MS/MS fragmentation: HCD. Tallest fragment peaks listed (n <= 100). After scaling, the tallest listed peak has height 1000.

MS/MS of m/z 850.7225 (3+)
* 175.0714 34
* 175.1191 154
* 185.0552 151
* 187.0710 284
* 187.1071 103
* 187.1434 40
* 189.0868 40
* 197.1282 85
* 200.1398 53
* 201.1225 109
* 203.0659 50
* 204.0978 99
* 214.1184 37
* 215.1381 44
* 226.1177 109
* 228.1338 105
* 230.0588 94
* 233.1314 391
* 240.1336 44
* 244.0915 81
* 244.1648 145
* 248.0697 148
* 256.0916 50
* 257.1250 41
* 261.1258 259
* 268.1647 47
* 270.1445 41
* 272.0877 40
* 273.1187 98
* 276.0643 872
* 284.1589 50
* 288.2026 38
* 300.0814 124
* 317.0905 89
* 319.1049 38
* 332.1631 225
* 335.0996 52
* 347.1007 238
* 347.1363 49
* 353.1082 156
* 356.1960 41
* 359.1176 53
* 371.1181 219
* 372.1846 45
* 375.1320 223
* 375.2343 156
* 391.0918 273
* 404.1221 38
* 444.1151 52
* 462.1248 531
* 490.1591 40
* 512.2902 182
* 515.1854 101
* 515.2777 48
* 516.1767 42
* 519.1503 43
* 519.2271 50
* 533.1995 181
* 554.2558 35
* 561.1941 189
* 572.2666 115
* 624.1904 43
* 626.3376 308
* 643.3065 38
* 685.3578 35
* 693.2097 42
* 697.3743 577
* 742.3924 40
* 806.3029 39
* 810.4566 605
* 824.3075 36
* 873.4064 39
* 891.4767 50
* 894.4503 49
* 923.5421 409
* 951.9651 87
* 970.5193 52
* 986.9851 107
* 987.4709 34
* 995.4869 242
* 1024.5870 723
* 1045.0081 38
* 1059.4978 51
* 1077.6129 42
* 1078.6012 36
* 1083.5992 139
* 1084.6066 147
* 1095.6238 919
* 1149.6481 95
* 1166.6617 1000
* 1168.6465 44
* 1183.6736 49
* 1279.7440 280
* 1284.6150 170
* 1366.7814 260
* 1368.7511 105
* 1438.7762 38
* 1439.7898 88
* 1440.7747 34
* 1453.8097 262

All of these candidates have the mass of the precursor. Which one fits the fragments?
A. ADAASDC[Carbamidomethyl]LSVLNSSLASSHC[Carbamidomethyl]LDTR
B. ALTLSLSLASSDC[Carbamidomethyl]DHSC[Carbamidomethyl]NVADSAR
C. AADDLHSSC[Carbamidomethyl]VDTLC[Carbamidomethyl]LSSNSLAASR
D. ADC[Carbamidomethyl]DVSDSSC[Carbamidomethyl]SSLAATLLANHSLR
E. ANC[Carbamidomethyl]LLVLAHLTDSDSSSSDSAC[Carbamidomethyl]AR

(D)
Matched b and y ions: 2 for A, 1 for B, 1 for C, 22 for D and 1 for E.

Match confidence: 99%
Explained peaks: 175.0714: internal SS; 175.1191: y1; 185.0552: internal SD-H2O; 187.0710: b2; 187.1071: internal VS; 187.1434: internal TL-CO; 197.1282: internal TL-H2O; 201.1225: internal SL; 203.0659: internal SD; 215.1381: internal TL; 230.0588: internal SC[Carbamidomethyl]-H2O; 248.0697: internal SC[Carbamidomethyl]; 276.0643: internal DC[Carbamidomethyl]; 288.2026: y2; 317.0905: internal SSC[Carbamidomethyl]-H2O; 319.1049: a3; 335.0996: internal SSC[Carbamidomethyl]; 347.1007: b3; 375.1320: internal C[Carbamidomethyl]DV; 375.2343: y3; 391.0918: internal DC[Carbamidomethyl]D; 444.1151: b4-H2O; 462.1248: b4; 490.1591: internal DC[Carbamidomethyl]DV; 512.2902: y4; 533.1995: a5; 561.1941: b5; 626.3376: y5; 697.3743: y6; 810.4566: y7; 894.4503: y17++; 923.5421: y8; 951.9651: y18++; 986.9851: y19-NH3++; 995.4869: y19++; 1024.5870: y9; 1045.0081: y20++; 1077.6129: y10-H2O; 1078.6012: y10-NH3; 1095.6238: y10; 1149.6481: y11-NH3; 1166.6617: y11; 1279.7440: y12; 1366.7814: y13; 1453.8097: y14